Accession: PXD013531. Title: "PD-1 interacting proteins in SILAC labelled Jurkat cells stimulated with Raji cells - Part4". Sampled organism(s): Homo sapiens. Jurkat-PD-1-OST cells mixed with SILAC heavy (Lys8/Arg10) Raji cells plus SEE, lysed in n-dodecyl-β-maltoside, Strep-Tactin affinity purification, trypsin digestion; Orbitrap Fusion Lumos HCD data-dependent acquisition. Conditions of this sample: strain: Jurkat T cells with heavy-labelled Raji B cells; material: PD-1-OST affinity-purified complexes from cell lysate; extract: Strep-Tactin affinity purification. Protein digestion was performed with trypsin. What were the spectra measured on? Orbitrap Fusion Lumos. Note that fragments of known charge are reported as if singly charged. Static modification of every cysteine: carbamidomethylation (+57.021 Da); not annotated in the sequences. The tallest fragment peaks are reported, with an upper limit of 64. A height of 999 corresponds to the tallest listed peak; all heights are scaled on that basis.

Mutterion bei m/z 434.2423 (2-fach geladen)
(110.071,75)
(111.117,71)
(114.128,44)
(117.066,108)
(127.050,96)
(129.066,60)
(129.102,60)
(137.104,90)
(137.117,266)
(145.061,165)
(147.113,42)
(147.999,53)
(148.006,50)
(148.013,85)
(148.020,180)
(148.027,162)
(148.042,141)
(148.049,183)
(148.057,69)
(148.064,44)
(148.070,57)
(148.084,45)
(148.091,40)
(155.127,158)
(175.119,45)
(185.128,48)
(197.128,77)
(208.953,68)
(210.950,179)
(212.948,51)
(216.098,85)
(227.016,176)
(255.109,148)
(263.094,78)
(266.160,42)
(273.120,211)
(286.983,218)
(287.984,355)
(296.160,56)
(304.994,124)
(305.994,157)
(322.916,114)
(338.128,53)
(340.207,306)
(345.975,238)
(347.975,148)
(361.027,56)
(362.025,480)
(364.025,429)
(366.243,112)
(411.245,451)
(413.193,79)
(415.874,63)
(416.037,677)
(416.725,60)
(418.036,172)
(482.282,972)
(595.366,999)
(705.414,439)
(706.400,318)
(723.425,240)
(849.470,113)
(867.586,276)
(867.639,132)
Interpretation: GSQLAAGQK[Label:13C(6)15N(2)]
P(correct): 0.99
Alternative assignments: none close
Elemental formula: C29[13C]6H62N10[15N]2O13 | Precursor mass error: -0.1 ppm | Matched intensity: 39% | Bond coverage: 6 of 8 | Precursor neutral mass: 866.470 Da | Order not shown by the fragments: G1-S2, G7-Q8
Explained peaks:
ion	m/z
a2	117.066
b2-H2O	127.050
y1-H2O	137.117
b2	145.061
y1	155.127
b3-H2O	255.109
y2-NH3	266.160
b3	273.120
y3	340.207
y4	411.245
y5	482.282
y6	595.366
y7-NH3	706.400
y7	723.425